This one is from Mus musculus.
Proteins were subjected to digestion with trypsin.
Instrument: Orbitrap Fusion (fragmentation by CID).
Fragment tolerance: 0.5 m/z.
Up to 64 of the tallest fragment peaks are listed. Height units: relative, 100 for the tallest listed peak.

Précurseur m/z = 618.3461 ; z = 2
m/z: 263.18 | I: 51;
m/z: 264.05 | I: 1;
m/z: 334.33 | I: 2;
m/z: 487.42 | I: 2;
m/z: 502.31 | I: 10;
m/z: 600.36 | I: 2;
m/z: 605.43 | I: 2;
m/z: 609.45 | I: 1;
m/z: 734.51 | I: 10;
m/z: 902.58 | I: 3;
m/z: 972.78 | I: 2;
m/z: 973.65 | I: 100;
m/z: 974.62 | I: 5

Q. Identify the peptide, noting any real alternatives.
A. (+229.16)-LYVEPAAPF, 99%

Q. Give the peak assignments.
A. 263.18 [y2], 502.31 [y5], 605.43 [b3], 734.51 [b4], 902.58 [b6], 973.65 [b7], 974.62 [b7 isotope]

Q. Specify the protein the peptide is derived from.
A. Titin (Ttn, A2ASS6), residues 1381 to 1389.